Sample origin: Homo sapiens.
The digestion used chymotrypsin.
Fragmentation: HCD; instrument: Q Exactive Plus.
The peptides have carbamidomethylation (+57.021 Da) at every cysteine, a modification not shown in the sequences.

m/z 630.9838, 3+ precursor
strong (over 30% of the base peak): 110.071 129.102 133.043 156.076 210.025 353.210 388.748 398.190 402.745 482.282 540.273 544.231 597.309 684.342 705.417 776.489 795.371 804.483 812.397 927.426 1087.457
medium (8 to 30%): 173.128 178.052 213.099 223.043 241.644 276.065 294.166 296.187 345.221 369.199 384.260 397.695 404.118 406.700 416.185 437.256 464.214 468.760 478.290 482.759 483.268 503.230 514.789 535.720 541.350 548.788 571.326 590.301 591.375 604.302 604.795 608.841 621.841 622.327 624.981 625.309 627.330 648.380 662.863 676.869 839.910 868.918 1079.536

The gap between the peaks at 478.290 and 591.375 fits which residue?
They sit 113.085 apart, and that matches leucine or isoleucine (L/I) (residue mass 113.084).

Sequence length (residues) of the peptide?
17 residues.

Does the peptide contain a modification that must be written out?
None.

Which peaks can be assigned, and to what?
156.076: y1, 213.099: y2, 369.199: y3, 482.282: y4, 241.644: y4^2, 597.309: y5, 684.342: y6, 812.397: y7, 406.700: y7^2, 927.426: y8, 464.214: y8^2, 1087.457: y9, 544.231: y9^2, 294.166: b2, 478.290: b4, 591.375: b5, 296.187: b5^2, 705.417: b7, 353.210: b7^2, 804.483: b8, 402.745: b8^2, 482.759: b9^2, 1079.536: b10, 540.273: b10^2, 604.302: b11^2, 795.371: y7-17, 397.695: y7-18^2, 398.190: y7-17^2, 535.720: y9-17^2, 868.918: y16-17^2, 776.489: a8, 624.981: parent-18^3, 625.309: parent-17^3, 276.065: CD internal, 110.071: imm(H), 133.043: imm(C(cam))

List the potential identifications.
{"HRIALGGVCDQSDIRGH": 0.99}